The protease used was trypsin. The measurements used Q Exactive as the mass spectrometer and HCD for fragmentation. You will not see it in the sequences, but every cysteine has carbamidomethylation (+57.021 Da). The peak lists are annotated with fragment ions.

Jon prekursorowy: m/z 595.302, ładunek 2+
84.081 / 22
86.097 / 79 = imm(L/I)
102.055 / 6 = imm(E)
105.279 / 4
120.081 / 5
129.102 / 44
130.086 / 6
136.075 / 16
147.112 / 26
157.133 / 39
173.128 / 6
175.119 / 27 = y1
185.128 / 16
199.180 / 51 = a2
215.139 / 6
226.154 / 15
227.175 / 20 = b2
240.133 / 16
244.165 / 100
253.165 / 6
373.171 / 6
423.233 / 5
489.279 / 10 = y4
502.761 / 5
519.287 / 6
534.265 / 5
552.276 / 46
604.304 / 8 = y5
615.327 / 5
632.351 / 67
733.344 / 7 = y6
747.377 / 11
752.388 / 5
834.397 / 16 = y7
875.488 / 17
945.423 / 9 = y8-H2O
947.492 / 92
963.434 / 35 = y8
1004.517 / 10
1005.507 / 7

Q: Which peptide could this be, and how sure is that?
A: LIETEDTNVR
Confidence: probable, 90%

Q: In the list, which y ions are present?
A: y1, y4, y5, y6, y7 and y8.

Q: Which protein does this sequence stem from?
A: 3-keto-steroid reductase ERG27 (ERG27, Q12452), residues 23 to 32.

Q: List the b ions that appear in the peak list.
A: b2.